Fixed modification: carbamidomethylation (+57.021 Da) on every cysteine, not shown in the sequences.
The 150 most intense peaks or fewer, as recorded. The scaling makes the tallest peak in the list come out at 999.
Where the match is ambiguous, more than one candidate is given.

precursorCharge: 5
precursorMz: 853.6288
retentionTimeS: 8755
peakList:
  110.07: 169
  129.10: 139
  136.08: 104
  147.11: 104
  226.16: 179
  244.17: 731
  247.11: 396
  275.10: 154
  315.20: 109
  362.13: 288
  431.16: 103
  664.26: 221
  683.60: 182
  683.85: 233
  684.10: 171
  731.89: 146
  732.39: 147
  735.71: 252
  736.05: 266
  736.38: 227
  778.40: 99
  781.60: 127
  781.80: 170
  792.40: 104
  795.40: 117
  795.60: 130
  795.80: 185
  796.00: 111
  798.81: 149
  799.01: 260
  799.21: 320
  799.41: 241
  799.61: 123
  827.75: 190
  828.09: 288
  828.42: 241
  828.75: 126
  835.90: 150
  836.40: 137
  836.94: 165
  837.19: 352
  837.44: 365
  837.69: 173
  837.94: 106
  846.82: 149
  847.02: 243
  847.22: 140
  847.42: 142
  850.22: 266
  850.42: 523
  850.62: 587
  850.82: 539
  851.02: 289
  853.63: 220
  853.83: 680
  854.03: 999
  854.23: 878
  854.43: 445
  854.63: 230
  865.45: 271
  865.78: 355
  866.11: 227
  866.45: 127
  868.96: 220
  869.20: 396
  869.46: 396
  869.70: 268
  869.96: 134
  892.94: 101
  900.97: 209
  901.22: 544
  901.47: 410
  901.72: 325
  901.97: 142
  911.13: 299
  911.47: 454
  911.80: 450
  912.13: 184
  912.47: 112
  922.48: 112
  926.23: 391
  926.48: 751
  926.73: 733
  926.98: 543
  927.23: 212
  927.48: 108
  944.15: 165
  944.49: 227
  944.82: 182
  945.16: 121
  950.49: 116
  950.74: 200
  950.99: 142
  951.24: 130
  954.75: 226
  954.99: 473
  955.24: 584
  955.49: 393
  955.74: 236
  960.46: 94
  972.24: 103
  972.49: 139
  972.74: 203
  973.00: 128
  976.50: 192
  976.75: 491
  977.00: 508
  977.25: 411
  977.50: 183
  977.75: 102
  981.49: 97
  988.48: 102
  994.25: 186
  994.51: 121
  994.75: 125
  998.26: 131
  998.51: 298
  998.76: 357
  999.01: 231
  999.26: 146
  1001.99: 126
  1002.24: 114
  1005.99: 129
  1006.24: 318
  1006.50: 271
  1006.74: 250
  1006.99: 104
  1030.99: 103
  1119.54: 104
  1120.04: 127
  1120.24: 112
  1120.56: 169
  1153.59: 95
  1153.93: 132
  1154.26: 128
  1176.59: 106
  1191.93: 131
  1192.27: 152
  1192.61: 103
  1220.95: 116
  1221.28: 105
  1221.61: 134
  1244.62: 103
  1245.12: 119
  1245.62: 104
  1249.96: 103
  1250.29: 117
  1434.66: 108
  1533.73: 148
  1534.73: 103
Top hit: (-17.03)-QYSSNTQQGRTSIVHLFEWRWVDIALECERYLAPK 90%
Modified residues: cyclisation to pyroglutamate on the N-terminus
Formula: C192H287N53O56S
Mass error: +2.7 ppm
Matched intensity: 40%
Precursor neutral mass: 4263.108 Da
Order not fixed by the main ion series: Q1-Y2, S4-T6, Q7-I13, F17-E18, W19-D23, I24-L32
Fragment assignments:
110.07 → immonium H
129.10 → y1-H2O+
136.08 → immonium Y
147.11 → y1+
226.16 → y2-H2O+
244.17 → y2+
247.11 → a2+
275.10 → b2+
315.20 → y3+
362.13 → b3+
431.16 → b4-H2O+
664.26 → b6+
731.89 → y12++
732.39 → y12++ isotope
735.71 → y17+++
736.05 → y17+++ isotope
736.38 → y17+++ 2nd isotope
798.81 → y33^5
799.01 → y33^5 isotope
799.21 → y33^5 2nd isotope
799.41 → y33^5 3rd isotope
827.75 → y19+++
828.09 → y19+++ isotope
828.42 → y19+++ 2nd isotope
828.75 → y19+++ 3rd isotope
835.90 → b15++
836.40 → b15++ isotope
850.22 → precursor-NH3^5
850.42 → precursor-NH3^5 isotope
850.62 → precursor-NH3^5 2nd isotope
850.82 → precursor-NH3^5 3rd isotope
853.63 → precursor^5
853.83 → precursor^5 isotope
854.03 → precursor^5 2nd isotope
854.23 → precursor^5 3rd isotope
865.45 → y20+++
865.78 → y20+++ isotope
866.11 → y20+++ 2nd isotope
866.45 → y20+++ 3rd isotope
911.13 → y21+++
911.47 → y21+++ isotope
911.80 → y21+++ 2nd isotope
912.13 → y21+++ 3rd isotope
944.15 → y22+++
944.49 → y22+++ isotope
944.82 → y22+++ 2nd isotope
945.16 → y22+++ 3rd isotope
1434.66 → b13+
1533.73 → b14+
1534.73 → b14+ isotope

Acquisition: This one is from Homo sapiens. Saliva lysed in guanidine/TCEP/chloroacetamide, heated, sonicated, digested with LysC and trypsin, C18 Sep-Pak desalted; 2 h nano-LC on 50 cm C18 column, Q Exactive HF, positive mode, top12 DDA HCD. Recorded for this sample: material: stimulated saliva; extract: LysC and trypsin digest; method: nano-LC C18 reversed phase, Q Exactive HF, top12 DDA HCD. Fragmentation = HCD.